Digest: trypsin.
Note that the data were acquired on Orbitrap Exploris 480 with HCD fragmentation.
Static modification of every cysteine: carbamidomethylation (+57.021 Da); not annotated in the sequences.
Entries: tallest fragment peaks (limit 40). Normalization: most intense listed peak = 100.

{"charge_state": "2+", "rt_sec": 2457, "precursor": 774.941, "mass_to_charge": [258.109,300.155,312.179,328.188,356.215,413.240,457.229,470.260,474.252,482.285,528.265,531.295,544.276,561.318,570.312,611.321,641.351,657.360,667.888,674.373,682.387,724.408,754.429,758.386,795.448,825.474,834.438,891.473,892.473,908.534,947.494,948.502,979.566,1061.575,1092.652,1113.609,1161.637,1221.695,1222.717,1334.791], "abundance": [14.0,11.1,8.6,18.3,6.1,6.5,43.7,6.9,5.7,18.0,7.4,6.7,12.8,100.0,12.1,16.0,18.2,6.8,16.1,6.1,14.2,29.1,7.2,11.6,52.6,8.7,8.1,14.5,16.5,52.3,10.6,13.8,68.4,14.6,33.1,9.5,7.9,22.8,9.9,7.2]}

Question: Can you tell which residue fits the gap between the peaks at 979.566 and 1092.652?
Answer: The residue mass of leucine or isoleucine (L/I) is 113.084, which matches the gap of 113.086.

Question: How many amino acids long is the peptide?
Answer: Residues: 14.

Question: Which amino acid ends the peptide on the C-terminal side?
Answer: Arginine (R).

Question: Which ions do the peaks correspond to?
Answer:
mz,ion
312.179,y2
482.285,y4
611.321,y5
724.408,y6
795.448,y7
908.534,y8
979.566,y9
1092.652,y10
1221.695,y11
1334.791,y12
667.888,y12^2
328.188,b3
457.229,b4
570.312,b5
641.351,b6
754.429,b7
825.474,b8
300.155,int LEG
356.215,int LEI
413.240,int LEGL

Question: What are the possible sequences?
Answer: DVLEIALALEGLHR
Est. probability: 99%